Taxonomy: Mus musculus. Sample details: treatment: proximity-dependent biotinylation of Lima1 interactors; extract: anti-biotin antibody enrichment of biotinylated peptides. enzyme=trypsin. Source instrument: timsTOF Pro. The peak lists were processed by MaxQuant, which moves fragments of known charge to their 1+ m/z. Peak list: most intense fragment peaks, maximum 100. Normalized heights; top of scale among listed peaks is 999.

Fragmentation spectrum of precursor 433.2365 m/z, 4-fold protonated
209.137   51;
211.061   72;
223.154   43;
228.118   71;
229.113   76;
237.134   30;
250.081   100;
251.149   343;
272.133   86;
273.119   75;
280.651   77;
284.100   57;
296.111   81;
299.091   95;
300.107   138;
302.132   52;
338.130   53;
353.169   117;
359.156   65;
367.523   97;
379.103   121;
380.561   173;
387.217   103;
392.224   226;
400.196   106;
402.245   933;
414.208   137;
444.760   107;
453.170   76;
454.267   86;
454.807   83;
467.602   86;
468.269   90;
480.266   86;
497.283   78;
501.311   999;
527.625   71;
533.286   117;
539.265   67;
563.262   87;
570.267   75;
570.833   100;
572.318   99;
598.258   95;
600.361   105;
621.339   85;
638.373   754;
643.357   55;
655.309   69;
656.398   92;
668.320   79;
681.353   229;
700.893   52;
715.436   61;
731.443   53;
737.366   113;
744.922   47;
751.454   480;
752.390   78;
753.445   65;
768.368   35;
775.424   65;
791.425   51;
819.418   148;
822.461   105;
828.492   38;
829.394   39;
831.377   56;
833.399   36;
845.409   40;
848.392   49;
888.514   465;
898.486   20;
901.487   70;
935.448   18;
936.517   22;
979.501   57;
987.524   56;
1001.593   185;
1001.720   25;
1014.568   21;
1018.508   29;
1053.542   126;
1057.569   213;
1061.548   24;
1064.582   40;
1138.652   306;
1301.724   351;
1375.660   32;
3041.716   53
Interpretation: GGQSVYHIHLHVLGGR
Probability: 99%
Modified residues: none; Molecular formula: C77H120N26O20; Precursor error: -0.2 ppm; Backbone bonds with an ion: 9 of 15; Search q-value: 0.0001
Peak labels: 501.311 y5; 402.245 y4; 638.373 y6; 751.454 y7; 888.514 y8; 1301.724 y11; 251.149 int(HI); 1138.652 y10; 1001.593 y9; 444.760 y8^2+; 400.196 int(VYH); 467.602 y12^3+; 272.133 y3-NH3; 621.339 y6-NH3; 273.119 int(GQS); 700.893 y12^2+; 209.137 int(HV-CO); 223.154 int(HI-CO); 237.134 int(HV)